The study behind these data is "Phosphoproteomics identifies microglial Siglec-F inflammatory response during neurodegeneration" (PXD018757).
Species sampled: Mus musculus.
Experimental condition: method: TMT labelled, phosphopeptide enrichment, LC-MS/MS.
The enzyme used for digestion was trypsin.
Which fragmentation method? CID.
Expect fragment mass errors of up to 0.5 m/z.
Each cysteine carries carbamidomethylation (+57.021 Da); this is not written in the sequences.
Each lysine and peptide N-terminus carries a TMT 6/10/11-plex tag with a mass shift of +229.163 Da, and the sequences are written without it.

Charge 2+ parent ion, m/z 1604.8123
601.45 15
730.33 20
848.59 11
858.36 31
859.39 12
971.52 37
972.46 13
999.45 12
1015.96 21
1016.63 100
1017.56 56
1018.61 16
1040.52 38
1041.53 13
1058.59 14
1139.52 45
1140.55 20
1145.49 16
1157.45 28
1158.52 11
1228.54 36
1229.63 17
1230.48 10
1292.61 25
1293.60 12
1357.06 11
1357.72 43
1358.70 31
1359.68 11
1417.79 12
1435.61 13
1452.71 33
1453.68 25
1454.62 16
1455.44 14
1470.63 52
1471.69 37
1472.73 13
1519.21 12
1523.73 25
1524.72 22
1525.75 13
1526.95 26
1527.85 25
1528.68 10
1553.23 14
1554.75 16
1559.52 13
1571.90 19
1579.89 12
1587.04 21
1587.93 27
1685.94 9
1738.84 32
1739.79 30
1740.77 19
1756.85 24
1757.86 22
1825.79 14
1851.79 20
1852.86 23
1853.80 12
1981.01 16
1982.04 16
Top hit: AYHEQLSVAEITNACFEPANQMVK (confidence 0.99)
Molecular formula: C135[13C]8H224N34[15N]2O43S2
Theoretical neutral mass: 3207.6099 Da
Precursor mass error: +0.1 ppm
Intensity explained: 71%
Cleavages seen: 15 of 23
Measured neutral mass: 3207.610 Da
Residues the ladder does not order: A1-E4, P18-A19, N20-K24
Fragment assignments:
601.45 15 ?
730.33 20 b4
848.59 11 y5
858.36 31 b5
859.39 12 b5 isotope
971.52 37 b6
972.46 13 b6 isotope
999.45 12 y7-NH3
1015.96 21 ?
1016.63 100 y7
1017.56 56 y7 isotope
1018.61 16 ?
1040.52 38 b7-H2O
1041.53 13 ?
1058.59 14 b7
1139.52 45 b8-H2O
1140.55 20 ?
1145.49 16 y8
1157.45 28 b8
1158.52 11 b8 isotope
1228.54 36 b9
1229.63 17 b9 isotope
1230.48 10 ?
1292.61 25 y9
1293.60 12 y9 isotope
1357.06 11 ?
1357.72 43 b10
1358.70 31 b10 isotope
1359.68 11 ?
1417.79 12 ?
1435.61 13 y10-NH3
1452.71 33 y10
1453.68 25 ?
1454.62 16 ?
1455.44 14 ?
1470.63 52 b11
1471.69 37 b11 isotope
1472.73 13 ?
1519.21 12 ?
1523.73 25 y11
1524.72 22 y11 isotope
1525.75 13 ?
1526.95 26 ?
1527.85 25 ?
1528.68 10 ?
1553.23 14 ?
1554.75 16 b12-NH3
1559.52 13 ?
1571.90 19 b12
1579.89 12 ?
1587.04 21 ?
1587.93 27 ?
1685.94 9 b13
1738.84 32 y13
1739.79 30 y13 isotope
1740.77 19 ?
1756.85 24 b14
1757.86 22 b14 isotope
1825.79 14 ?
1851.79 20 y14
1852.86 23 y14 isotope
1853.80 12 ?
1981.01 16 y15
1982.04 16 y15 isotope